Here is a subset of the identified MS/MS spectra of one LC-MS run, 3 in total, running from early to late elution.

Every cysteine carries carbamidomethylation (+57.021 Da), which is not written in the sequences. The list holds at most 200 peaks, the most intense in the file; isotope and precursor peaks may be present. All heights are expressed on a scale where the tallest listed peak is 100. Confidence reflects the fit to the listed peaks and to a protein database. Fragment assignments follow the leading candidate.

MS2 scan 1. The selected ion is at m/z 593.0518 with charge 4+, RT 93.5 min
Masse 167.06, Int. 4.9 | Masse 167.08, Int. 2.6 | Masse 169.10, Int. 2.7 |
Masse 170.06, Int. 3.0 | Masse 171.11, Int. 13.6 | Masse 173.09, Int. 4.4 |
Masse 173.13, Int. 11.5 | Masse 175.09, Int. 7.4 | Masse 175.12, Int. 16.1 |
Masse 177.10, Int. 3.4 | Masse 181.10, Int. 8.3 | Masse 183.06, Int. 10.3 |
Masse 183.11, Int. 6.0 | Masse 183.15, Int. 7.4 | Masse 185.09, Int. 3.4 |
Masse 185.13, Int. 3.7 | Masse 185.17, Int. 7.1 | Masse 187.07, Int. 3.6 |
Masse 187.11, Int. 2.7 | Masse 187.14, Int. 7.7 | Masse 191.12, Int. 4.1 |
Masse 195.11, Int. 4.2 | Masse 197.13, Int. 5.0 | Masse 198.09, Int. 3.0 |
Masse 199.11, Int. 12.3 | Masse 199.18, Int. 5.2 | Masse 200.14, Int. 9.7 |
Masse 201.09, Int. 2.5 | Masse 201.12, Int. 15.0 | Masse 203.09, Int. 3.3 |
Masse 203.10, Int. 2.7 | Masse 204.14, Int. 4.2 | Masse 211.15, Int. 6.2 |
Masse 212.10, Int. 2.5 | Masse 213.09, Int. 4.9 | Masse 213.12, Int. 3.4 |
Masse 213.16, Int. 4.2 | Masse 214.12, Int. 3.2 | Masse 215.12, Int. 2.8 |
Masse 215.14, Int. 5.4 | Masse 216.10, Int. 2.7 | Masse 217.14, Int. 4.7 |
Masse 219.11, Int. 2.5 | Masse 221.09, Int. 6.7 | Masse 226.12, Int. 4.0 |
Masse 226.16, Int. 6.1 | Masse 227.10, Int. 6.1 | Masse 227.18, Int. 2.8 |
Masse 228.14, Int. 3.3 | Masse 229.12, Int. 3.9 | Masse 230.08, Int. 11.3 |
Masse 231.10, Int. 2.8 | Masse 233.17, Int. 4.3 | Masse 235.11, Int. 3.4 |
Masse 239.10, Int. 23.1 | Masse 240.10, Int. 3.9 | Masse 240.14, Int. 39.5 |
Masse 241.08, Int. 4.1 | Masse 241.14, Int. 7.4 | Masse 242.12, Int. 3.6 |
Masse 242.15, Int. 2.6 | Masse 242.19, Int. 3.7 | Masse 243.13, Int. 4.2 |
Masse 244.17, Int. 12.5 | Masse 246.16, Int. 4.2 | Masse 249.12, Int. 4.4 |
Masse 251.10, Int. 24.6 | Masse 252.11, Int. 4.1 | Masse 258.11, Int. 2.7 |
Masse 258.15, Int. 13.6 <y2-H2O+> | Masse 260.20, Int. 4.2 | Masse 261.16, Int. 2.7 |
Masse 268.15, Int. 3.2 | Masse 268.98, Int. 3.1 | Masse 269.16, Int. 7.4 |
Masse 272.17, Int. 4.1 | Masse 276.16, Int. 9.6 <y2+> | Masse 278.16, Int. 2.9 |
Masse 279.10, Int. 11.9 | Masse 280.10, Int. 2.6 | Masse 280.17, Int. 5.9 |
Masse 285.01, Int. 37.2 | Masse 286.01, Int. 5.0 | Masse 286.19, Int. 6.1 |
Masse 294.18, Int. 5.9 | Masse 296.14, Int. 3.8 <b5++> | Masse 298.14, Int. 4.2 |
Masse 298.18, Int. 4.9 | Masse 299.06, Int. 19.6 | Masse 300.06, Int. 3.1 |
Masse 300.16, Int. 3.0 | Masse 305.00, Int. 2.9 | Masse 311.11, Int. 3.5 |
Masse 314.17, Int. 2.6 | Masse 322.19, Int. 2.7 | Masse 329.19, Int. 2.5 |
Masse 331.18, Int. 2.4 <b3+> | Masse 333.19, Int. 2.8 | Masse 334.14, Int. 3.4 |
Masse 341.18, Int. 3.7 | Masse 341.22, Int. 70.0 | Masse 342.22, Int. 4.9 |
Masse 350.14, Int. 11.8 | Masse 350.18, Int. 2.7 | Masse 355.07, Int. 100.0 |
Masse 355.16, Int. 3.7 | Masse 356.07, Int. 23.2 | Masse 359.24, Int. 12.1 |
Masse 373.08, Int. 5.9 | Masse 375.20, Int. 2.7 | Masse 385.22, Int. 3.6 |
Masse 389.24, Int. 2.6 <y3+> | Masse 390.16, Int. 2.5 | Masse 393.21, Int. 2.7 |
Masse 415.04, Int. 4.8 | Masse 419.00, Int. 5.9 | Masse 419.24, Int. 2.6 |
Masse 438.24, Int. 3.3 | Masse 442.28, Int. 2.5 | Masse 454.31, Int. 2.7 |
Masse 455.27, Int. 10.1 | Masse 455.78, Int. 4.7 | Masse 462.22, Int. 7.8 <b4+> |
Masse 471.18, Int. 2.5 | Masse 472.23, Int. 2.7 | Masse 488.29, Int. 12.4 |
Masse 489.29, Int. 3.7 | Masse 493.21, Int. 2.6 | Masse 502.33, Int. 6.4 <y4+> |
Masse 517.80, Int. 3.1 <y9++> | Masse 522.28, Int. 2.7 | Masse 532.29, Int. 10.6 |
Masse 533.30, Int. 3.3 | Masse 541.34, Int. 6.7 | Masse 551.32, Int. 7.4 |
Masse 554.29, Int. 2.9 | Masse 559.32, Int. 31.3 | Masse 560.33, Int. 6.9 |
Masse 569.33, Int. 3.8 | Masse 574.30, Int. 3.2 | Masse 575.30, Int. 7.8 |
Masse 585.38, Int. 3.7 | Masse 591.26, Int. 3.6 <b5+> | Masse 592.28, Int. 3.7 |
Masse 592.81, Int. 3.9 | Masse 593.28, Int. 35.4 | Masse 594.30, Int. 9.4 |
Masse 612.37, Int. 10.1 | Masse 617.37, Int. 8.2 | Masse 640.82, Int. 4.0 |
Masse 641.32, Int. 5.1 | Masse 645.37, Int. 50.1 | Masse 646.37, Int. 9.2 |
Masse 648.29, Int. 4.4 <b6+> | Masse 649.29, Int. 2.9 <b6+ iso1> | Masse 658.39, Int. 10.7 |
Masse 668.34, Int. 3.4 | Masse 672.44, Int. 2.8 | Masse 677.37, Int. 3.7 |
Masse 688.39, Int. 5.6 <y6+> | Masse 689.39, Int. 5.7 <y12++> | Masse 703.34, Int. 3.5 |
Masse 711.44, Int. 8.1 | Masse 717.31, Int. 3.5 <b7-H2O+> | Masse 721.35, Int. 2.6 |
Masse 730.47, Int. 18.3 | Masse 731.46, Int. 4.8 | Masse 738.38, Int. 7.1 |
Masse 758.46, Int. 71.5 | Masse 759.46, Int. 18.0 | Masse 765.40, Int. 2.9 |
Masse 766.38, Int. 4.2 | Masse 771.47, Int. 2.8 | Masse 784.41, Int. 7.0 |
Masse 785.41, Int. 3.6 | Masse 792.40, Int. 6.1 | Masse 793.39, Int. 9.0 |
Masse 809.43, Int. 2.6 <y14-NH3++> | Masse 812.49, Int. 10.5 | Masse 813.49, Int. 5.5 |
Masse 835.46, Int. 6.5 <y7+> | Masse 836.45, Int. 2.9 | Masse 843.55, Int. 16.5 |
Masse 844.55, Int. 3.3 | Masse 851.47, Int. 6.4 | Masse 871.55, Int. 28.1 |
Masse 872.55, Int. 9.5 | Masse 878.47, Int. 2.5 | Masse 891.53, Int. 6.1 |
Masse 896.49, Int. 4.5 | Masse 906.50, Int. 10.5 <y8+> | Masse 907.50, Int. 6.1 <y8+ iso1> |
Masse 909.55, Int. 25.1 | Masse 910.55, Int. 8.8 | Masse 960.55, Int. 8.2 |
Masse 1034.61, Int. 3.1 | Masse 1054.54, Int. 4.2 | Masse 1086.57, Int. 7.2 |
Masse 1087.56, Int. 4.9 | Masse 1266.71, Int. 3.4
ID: KMAMEGSQEETLKAFADLIEK, probability 0.90
Intensity explained: 6%
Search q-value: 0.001
Neutral mass: 2368.178 Da
Likely also present: RVEFLILPTVASLPPK [z=3] - 244.17 (y2+) | 341.22 (y3+) | 385.22 (b3+) | 532.29 (b4+) | 541.34 (y5+) | 612.37 (y6+) | 645.37 (b5+) | 711.44 (y7+) | 758.46 (b6+) | 812.49 (y8+) | 871.55 (b7+) | 909.55 (y9+)

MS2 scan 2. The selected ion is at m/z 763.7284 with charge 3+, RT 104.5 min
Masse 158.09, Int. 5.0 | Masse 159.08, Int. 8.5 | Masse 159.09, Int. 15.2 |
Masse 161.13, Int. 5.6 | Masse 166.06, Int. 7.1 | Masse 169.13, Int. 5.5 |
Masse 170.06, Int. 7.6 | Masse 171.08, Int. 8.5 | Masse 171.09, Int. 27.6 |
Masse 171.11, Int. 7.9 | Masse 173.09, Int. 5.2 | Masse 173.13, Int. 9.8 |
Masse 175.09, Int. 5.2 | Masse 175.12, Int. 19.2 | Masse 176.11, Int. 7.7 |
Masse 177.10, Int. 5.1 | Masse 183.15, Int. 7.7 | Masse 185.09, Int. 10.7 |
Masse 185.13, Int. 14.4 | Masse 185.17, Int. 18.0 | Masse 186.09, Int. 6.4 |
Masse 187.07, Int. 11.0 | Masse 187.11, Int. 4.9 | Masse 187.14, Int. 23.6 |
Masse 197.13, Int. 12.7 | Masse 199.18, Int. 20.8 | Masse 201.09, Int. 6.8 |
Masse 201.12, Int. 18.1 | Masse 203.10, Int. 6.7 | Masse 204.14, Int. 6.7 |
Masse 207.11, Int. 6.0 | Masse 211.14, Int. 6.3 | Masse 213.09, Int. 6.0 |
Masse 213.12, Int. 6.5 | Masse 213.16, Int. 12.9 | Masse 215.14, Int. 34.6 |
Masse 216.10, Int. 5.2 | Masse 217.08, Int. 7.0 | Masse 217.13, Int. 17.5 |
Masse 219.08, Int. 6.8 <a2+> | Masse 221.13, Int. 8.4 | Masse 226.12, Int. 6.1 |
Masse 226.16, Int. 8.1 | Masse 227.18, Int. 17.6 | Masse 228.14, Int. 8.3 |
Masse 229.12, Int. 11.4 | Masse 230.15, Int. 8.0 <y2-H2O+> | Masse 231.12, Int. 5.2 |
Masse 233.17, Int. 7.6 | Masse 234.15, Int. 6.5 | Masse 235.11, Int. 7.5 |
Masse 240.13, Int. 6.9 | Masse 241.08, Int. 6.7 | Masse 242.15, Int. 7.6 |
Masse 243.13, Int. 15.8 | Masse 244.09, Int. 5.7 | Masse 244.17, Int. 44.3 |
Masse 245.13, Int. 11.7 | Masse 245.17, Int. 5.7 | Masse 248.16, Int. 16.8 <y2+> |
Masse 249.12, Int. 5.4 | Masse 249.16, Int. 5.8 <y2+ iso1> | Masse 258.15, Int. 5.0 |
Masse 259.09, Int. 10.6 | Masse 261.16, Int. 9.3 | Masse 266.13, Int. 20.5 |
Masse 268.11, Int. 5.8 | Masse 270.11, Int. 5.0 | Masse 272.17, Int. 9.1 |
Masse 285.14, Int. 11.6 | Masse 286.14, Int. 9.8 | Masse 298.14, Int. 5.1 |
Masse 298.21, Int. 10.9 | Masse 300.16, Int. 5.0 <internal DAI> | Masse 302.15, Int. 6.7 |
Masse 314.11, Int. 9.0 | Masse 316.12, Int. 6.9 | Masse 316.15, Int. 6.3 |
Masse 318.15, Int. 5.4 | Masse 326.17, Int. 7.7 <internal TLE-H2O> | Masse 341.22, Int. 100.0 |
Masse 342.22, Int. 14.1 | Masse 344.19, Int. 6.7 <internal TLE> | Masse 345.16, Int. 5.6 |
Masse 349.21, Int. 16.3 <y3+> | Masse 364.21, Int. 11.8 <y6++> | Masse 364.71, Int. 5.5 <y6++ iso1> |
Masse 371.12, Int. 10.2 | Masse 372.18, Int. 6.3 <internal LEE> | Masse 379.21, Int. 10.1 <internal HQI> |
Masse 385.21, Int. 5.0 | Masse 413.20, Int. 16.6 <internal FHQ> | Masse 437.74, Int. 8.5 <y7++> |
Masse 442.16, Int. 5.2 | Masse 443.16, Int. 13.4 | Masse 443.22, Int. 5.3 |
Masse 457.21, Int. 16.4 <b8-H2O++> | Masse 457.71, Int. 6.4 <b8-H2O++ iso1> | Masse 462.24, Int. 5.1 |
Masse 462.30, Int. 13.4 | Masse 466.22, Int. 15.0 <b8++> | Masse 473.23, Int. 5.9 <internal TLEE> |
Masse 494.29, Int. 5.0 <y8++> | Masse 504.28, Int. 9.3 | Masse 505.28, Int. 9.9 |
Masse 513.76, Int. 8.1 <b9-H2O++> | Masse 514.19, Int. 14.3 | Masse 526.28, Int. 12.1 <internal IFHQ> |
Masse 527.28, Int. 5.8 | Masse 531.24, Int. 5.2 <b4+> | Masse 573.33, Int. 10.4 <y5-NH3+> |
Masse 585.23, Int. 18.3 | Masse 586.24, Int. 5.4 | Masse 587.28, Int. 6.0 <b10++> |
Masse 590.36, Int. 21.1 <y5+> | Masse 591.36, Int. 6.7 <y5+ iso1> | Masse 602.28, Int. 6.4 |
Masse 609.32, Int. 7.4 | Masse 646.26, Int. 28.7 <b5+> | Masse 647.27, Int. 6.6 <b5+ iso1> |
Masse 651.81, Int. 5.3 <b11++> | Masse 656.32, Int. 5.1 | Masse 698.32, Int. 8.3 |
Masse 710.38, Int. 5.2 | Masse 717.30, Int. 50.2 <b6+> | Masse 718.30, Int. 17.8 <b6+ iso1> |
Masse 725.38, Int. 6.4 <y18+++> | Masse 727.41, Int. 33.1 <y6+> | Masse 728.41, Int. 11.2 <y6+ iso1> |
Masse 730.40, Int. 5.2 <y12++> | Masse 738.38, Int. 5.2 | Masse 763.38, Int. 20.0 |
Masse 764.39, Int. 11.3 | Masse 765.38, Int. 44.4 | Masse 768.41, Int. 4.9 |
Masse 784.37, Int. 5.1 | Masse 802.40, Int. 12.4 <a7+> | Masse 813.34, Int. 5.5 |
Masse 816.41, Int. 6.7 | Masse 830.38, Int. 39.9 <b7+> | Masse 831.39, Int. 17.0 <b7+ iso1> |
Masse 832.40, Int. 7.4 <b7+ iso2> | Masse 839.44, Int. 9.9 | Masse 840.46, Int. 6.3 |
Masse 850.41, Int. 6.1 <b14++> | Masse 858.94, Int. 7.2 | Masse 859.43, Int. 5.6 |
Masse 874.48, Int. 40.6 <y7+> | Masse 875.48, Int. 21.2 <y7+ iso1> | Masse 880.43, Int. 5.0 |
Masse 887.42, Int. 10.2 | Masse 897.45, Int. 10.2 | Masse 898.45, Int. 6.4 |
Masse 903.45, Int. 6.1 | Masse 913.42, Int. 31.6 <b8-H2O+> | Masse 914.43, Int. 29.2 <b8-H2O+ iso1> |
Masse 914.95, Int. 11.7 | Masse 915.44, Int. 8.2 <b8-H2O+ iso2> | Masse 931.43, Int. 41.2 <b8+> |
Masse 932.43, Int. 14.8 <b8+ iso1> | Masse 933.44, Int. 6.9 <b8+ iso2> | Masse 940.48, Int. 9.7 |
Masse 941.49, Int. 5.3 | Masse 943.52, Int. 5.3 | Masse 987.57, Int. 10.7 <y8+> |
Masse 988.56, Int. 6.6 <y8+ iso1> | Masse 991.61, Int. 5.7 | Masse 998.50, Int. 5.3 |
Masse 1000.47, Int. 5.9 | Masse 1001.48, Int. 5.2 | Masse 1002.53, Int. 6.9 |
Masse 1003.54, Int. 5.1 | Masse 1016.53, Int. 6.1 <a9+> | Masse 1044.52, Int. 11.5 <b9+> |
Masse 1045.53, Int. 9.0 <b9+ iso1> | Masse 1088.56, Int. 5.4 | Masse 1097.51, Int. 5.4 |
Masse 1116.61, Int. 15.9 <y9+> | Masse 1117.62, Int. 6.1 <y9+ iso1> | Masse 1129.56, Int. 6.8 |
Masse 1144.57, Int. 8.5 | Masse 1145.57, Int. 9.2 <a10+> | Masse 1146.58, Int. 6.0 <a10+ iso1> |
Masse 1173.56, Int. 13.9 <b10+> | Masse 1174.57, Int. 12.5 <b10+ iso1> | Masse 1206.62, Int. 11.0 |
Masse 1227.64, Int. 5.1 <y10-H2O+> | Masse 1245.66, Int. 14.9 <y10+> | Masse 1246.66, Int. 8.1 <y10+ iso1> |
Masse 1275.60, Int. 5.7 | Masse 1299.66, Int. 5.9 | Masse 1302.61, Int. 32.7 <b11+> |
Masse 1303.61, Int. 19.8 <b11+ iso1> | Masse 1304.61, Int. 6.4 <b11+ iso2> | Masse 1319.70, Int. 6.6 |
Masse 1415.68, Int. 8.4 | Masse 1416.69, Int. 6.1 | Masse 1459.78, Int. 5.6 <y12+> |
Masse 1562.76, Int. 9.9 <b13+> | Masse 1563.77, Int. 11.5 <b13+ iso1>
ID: DMRQDAITLEEIFHQITTK, probability 0.99
Intensity explained: 41%
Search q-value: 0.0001
Neutral mass: 2288.163 Da

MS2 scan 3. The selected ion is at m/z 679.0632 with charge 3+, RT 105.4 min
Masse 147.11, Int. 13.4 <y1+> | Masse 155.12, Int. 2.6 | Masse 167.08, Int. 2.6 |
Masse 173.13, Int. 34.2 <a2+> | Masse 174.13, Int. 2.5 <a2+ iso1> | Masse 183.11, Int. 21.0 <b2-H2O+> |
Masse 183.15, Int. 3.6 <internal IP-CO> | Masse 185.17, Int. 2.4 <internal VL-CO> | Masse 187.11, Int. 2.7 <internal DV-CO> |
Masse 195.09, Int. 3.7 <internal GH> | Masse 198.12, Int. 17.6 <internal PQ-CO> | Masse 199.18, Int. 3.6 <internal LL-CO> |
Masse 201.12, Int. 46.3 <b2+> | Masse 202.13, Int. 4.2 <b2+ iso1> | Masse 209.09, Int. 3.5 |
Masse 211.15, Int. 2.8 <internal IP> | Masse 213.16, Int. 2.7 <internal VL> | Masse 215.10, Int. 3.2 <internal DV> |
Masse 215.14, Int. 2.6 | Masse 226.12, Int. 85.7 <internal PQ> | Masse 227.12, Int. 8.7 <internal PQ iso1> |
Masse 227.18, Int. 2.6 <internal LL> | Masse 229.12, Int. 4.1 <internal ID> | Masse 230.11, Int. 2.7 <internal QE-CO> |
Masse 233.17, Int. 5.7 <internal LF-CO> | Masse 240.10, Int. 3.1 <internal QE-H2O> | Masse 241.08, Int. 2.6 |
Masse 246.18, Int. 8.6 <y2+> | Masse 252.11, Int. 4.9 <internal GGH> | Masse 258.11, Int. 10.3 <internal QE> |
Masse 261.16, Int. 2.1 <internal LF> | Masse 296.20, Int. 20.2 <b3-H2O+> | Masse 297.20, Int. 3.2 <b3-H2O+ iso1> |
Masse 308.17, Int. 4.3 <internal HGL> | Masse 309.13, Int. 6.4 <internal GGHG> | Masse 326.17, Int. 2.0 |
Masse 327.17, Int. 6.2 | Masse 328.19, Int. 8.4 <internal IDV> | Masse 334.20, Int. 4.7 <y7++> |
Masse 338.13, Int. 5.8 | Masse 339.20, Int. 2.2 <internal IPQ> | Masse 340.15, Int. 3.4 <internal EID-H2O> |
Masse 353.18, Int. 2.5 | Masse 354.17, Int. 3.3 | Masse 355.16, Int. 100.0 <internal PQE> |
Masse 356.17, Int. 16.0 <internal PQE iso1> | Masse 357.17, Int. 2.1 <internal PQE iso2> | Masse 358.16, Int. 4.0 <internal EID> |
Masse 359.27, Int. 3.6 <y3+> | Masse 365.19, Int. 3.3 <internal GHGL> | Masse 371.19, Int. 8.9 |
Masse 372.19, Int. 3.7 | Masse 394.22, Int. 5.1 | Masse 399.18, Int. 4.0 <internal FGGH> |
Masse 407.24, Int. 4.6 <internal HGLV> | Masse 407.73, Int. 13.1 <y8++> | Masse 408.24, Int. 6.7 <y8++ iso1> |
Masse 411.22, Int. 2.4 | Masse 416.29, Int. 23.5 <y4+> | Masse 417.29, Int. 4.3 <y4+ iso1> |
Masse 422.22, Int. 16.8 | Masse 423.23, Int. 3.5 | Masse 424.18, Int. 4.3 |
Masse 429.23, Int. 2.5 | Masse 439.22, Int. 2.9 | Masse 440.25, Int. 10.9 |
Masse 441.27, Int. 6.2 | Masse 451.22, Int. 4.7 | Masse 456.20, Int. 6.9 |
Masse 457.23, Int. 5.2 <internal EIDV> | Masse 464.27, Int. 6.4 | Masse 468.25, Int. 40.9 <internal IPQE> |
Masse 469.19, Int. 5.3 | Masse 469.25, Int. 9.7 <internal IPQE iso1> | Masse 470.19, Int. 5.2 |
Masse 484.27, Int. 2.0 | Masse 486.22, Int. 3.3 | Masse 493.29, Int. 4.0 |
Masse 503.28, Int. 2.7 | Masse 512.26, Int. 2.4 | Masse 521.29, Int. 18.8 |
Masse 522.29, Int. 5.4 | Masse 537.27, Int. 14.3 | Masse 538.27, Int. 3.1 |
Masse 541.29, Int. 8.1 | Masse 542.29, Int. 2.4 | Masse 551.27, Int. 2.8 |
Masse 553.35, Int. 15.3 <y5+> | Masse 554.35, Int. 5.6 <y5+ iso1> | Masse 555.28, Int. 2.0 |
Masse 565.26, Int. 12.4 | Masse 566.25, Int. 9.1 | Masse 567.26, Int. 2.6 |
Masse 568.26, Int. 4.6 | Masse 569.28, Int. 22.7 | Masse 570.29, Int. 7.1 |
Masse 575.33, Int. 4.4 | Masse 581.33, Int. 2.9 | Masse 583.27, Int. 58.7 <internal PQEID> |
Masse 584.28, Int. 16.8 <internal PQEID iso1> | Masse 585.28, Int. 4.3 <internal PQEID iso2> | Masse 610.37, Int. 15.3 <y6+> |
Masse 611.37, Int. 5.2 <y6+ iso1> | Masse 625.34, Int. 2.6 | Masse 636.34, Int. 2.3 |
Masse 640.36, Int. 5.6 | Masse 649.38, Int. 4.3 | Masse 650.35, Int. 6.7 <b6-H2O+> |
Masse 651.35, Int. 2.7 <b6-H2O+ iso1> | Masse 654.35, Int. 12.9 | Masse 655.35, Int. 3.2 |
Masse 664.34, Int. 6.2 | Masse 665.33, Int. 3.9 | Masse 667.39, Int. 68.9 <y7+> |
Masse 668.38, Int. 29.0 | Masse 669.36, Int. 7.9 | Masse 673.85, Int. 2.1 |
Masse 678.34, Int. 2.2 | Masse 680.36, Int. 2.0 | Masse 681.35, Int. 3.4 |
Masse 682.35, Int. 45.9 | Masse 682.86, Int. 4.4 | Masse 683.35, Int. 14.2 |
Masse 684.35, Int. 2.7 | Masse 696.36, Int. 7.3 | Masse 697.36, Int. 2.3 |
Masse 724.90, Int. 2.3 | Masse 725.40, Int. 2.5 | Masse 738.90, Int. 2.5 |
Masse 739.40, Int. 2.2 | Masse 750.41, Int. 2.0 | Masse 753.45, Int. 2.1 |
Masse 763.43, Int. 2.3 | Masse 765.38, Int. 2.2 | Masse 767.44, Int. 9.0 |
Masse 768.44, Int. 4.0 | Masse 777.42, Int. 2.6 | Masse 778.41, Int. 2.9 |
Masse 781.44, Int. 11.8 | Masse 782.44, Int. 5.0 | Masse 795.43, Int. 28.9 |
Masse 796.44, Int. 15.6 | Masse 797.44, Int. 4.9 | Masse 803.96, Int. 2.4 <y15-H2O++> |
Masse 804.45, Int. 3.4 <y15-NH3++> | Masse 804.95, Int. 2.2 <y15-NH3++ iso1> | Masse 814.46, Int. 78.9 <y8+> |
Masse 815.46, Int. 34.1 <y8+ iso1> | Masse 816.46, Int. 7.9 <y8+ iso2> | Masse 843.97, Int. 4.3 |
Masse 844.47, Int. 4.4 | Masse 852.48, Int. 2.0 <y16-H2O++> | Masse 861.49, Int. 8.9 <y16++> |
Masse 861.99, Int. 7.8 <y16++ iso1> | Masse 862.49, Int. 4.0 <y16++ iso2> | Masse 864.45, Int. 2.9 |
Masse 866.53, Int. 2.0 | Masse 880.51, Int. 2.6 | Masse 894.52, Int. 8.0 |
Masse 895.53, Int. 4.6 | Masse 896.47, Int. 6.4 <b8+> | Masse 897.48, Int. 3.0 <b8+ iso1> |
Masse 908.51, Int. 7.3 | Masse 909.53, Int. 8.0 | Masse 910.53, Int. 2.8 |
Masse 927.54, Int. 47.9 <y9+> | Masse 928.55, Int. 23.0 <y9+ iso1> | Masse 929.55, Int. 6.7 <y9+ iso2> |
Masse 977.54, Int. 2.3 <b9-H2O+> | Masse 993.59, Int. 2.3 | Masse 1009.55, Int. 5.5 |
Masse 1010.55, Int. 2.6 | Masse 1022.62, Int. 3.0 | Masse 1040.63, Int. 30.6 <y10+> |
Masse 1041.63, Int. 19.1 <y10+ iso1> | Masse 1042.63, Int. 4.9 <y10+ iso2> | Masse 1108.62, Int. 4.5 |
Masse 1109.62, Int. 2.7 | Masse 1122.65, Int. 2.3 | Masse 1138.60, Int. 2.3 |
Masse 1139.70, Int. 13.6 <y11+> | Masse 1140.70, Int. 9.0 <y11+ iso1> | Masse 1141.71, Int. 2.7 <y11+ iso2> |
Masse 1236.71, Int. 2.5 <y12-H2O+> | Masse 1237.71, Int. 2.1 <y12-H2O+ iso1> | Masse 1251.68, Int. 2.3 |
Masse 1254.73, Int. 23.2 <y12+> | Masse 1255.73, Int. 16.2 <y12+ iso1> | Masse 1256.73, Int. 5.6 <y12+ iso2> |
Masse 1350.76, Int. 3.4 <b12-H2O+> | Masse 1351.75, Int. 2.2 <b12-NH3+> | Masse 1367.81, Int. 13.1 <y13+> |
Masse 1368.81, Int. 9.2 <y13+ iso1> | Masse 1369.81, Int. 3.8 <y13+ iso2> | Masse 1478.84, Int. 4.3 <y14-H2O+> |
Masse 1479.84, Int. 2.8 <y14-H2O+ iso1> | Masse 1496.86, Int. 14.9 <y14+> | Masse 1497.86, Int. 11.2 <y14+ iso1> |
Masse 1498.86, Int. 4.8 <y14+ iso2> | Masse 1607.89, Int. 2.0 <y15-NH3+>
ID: ISIPQEIDVLLFGGHGLVK, probability 0.99
Intensity explained: 67%
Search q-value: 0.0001
Neutral mass: 2034.168 Da

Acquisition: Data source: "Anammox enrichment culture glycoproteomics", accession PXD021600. The study covers Candidatus Kuenenia stuttgartensis and Candidatus Brocadia sapporoensis. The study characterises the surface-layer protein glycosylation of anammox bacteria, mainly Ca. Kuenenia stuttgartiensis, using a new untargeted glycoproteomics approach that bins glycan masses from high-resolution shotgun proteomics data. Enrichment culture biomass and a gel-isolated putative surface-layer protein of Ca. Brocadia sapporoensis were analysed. Conditions of this sample: material: enrichment culture biomass. The peptides come from proteins digested with trypsin. For these measurements the instrument was Q Exactive and fragmentation was done by HCD.